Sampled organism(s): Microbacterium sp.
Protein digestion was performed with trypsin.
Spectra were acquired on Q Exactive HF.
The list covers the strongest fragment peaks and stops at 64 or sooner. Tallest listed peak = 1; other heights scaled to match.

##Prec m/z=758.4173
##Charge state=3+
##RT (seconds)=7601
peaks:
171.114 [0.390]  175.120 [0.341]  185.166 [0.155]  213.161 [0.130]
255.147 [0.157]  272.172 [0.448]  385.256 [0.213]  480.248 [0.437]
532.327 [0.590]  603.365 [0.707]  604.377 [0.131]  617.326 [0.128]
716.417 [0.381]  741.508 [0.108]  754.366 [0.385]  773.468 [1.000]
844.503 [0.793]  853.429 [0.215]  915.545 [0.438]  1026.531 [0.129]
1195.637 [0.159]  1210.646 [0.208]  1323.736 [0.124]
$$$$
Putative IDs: {"AVVGFELPPVGEYAAGLAFLPR": "90%"}
Modifications: none
Intensity explained: 73%
Backbone bonds with an ion: 10 of 21
Measured neutral mass: 2272.230 Da
Order taken from the database: A1-V2, V3-E12, G16-L17
Annotated peaks:
m/z 171.114: b2
m/z 175.120: y1
m/z 255.147: y2-NH3
m/z 272.172: y2
m/z 385.256: y3
m/z 480.248: PPVGE internal
m/z 532.327: y4
m/z 603.365: y5
m/z 773.468: y7
m/z 844.503: y8
m/z 915.545: y9
m/z 1195.637: b12